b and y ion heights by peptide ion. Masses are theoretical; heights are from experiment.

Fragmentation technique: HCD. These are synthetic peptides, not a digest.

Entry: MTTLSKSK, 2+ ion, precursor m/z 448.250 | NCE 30
147.113,150 = y1
233.095,280 = b2
234.145,150 = y2
281.682,10 = y5²⁺
332.205,70 = y6²⁺
334.143,20 = b3
362.240,100 = y3
382.729,120 = y7²⁺
449.272,999 = y4
562.356,310 = y5
663.404,849 = y6
749.386,20 = b7
764.451,529 = y7

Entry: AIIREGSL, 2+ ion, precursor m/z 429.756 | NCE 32
132.102,150 = y1
185.128,90 = b2
219.134,30 = y2
454.314,10 = b4
561.299,260 = y5
583.356,10 = b5
640.378,50 = b6
674.383,999 = y6
727.410,100 = b7
787.467,60 = y7

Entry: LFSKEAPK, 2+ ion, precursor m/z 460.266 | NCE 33
147.113,330 = y1
244.166,420 = y2
261.160,150 = b2
315.203,210 = y3
330.190,90 = y6²⁺
403.724,350 = y7²⁺
444.245,150 = y4
572.340,160 = y5
605.329,60 = b5
659.372,999 = y6
676.366,90 = b6
773.419,40 = b7
806.441,430 = y7

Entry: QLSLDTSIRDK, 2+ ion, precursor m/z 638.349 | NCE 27
147.113,105 = y1
242.150,421 = b2
262.140,53 = y2
329.182,131 = b3
417.719,53 = y7²⁺
418.241,105 = y3
474.261,53 = y8²⁺
517.777,289 = y9²⁺
531.325,79 = y4
557.293,53 = b5
565.296,210 = b10²⁺
574.320,158 = y10²⁺
618.357,210 = y5
719.405,526 = y6
834.432,473 = y7
947.516,237 = y8
1034.548,999 = y9
1129.585,79 = b10

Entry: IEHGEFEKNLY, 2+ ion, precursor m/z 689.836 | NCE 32
182.081,320 = y1
243.134,300 = b2
295.165,380 = y2
380.193,719 = b3
409.208,80 = y3
421.688,649 = b7²⁺
437.214,180 = b4
485.735,170 = b8²⁺
537.303,160 = y4
542.757,979 = b9²⁺
566.257,500 = b5
568.772,769 = y9²⁺
599.299,519 = b10²⁺
633.293,100 = y10²⁺
666.346,100 = y5
713.325,430 = b6
813.414,60 = y6
842.368,999 = b7
942.457,90 = y7
970.463,579 = b8
999.478,250 = y8
1084.506,220 = b9
1136.537,200 = y9

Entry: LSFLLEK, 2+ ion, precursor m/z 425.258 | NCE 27
147.113,130 = y1
201.123,380 = b2
276.155,240 = y2
325.200,60 = y5²⁺
348.192,210 = b3
389.239,400 = y3
461.276,70 = b4
502.324,310 = y4
649.392,809 = y5
736.424,999 = y6

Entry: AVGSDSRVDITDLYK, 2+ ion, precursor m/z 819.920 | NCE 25
147.113,440 = y1
171.113,100 = b2
310.176,609 = y2
423.260,470 = y3
430.193,50 = b5
517.225,40 = b6
538.287,110 = y4
605.327,490 = y10²⁺
608.794,410 = b12²⁺
639.335,150 = y5
665.336,260 = b13²⁺
673.326,50 = b7
734.868,300 = y13²⁺
746.868,90 = b14²⁺
752.419,370 = y6
772.395,60 = b8
784.402,80 = y14²⁺
867.446,60 = y7
887.422,370 = b9
1000.506,150 = b10
1101.553,80 = b11
1209.647,70 = y10
1216.580,999 = b12
1329.664,729 = b13
1468.728,90 = y13
1492.728,579 = b14

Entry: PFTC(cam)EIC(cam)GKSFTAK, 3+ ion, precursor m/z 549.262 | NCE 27
147.113,105 = y1
218.150,26 = y2
245.128,184 = b2
346.176,53 = b3
449.726,79 = y8²⁺
506.268,79 = y9²⁺
553.298,53 = y5
570.790,26 = y10²⁺
635.249,131 = b5
650.805,237 = y11²⁺
701.329,999 = y12²⁺
738.414,131 = y7
748.333,79 = b6
774.863,579 = y13²⁺
898.445,184 = y8
1011.529,53 = y9
1140.572,53 = y10

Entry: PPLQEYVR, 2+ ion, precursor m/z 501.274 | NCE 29
175.119,150 = y1
195.113,40 = b2
274.187,20 = y2
308.197,30 = b3
404.222,30 = y6²⁺
436.255,40 = b4
437.251,80 = y3
452.748,999 = y7²⁺
565.298,40 = b5
566.293,150 = y4
694.352,430 = y5
728.361,50 = b6
807.436,360 = y6
827.430,70 = b7
904.489,899 = y7

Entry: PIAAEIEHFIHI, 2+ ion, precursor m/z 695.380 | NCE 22
132.102,50 = y1
211.144,260 = b2
269.161,480 = y2
282.181,180 = b3
353.218,130 = b4
382.245,70 = y3
482.261,200 = b5
529.313,110 = y4
590.311,549 = y10²⁺
595.345,140 = b6
629.833,999 = b11²⁺
646.854,100 = y11²⁺
666.372,80 = y5
724.388,100 = b7
795.415,160 = y6
861.446,100 = b8
908.499,160 = y7
1037.542,130 = y8
1108.579,150 = y9
1121.599,340 = b10
1179.616,290 = y10